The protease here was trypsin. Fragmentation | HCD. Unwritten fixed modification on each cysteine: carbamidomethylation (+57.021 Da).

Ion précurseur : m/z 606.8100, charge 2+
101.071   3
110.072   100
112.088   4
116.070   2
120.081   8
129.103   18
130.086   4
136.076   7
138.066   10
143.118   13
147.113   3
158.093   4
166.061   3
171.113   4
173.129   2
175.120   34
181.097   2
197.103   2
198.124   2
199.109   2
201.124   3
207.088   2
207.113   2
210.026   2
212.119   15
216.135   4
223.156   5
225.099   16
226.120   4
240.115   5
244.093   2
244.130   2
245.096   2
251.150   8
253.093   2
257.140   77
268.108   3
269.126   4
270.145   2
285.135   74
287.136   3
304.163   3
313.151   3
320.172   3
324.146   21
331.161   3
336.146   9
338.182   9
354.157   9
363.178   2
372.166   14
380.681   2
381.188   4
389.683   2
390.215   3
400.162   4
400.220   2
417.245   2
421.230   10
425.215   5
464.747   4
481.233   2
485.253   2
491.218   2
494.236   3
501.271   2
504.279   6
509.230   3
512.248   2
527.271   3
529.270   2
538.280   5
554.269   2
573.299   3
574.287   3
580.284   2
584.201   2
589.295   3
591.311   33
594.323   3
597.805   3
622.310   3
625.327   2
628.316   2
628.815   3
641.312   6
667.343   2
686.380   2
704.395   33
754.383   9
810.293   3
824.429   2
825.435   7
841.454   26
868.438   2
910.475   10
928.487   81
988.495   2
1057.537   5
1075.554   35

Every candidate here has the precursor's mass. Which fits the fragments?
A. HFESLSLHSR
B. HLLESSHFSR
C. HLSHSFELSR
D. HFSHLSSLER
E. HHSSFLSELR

D. Matched b and y ion counts: 7 for A, 5 for B, 6 for C, 16 for D and 5 for E.

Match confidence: 99%
Fragment annotation: 175.12 y1 | 304.16 y2 | 417.25 y3 | 504.28 y4 | 591.31 y5 | 704.40 y6 | 841.45 y7 | 421.23 y7++ | 928.49 y8 | 464.75 y8++ | 1075.55 y9 | 538.28 y9++ | 285.14 b2 | 372.17 b3 | 509.23 b4 | 622.31 b5 | 158.09 y1-NH3 | 287.14 y2-NH3 | 400.22 y3-NH3 | 573.30 y5-H2O | 574.29 y5-NH3 | 686.38 y6-H2O | 824.43 y7-NH3 | 910.48 y8-H2O | 1057.54 y9-H2O | 529.27 y9-H2O++ | 354.16 b3-H2O | 491.22 b4-H2O | 389.68 b7-H2O++ | 257.14 a2 | 481.23 a4 | 597.81 parent-H2O++ | 173.13 internal-LS-CO | 197.10 internal-SH-CO | 201.12 internal-LS | 207.09 internal-SH-H2O | 223.16 internal-HL-CO | 225.10 internal-SH | 251.15 internal-HL | 320.17 internal-SHL-H2O | 338.18 internal-SHL | 425.22 internal-SHLS | 485.25 internal-FSHL | 110.07 Imm-H | 112.09 Imm-R-NH3 | 120.08 Imm-F